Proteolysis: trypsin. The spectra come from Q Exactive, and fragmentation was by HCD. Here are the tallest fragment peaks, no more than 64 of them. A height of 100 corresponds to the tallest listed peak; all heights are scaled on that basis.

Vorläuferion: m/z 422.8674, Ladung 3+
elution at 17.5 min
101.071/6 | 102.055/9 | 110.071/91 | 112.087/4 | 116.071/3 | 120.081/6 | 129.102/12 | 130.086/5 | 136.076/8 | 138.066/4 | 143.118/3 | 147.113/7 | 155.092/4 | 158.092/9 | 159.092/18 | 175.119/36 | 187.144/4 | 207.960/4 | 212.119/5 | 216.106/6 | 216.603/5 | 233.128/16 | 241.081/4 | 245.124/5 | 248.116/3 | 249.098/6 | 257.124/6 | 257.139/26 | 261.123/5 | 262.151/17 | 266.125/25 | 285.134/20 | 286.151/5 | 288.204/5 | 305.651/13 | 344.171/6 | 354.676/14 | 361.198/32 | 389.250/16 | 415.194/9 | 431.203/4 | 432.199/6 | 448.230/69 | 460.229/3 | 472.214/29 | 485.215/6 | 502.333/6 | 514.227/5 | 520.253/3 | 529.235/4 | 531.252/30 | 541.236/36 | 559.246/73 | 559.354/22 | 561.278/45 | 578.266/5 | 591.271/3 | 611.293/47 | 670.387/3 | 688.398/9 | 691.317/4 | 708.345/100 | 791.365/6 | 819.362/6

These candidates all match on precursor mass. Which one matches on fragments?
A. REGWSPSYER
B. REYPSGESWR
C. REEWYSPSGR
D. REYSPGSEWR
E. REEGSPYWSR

E, REEGSPYWSR. Matched b and y ions: 2 for A, 5 for B, 3 for C, 3 for D and 11 for E.

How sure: high
Peak identities:
708.345  y5
559.246  b5
448.230  y3
611.293  y4
175.119  y1
541.236  b5-18
531.252  a5
472.214  b4
159.092  imm(W)
262.151  y2
233.128  internal-PY-28
354.676  y5(2+)
158.092  y1-17
415.194  b3
102.055  imm(E)
136.076  imm(Y)
216.106  y3-17(2+)
791.365  a7
819.362  b7
286.151  b2
261.123  internal-PY
245.124  y2-17
431.203  y3-17
112.087  imm(R-17)
691.317  y5-17
Probable co-eluting peptide: HQPSQEGLTLR (3+, m/z 422.56): b2 266.125, y2 288.204, y3 389.250, y4 502.333, y5 559.354, b5 578.266, y6 688.398